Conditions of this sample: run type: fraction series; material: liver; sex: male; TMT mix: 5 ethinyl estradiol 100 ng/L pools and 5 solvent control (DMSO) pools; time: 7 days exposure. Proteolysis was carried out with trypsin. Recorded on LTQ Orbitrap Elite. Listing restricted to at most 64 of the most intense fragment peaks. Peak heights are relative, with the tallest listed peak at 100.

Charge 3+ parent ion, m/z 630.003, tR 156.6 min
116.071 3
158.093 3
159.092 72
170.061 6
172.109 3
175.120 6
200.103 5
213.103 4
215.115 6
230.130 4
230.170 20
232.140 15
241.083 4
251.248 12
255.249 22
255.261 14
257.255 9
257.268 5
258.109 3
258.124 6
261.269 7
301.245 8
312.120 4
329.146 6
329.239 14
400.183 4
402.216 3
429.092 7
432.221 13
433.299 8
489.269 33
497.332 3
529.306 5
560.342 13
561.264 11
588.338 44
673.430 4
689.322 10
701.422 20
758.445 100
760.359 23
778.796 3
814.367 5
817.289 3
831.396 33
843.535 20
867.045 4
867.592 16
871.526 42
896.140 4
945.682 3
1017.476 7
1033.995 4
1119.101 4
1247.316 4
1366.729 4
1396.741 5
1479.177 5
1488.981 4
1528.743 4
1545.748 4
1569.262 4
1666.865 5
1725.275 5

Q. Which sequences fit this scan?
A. [TMT6plex]-VC[Carbamidomethyl]VLGLWAAQEAEGR
Estimated probability: 0.99

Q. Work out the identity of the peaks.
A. 158.093 (y1-NH3), 159.092 (Imm-W), 172.109 (AQ-CO internal), 175.120 (y1), 200.103 (AQ internal), 215.115 (y2-NH3), 230.130 (WA-CO internal), 230.170 (tag ion), 232.140 (y2), 258.109 (QE internal), 258.124 (WA internal), 301.245 (a1), 329.146 (AQE internal), 329.239 (b1), 400.183 (AAQE internal), 432.221 (y4), 489.269 (b2), 560.342 (a3), 561.264 (y5), 588.338 (b3), 673.430 (a4), 689.322 (y6), 701.422 (b4), 758.445 (b5), 760.359 (y7), 814.367 (y8-NH3), 831.396 (y8), 843.535 (a6), 871.526 (b6), 1017.476 (y9)

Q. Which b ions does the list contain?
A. b1, b2, b3, b4, b5 and b6.

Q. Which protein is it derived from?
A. Zgc:152830 (A0A3Q2CDE8), residues 150 to 164; it is shared, with other genes numbering 1.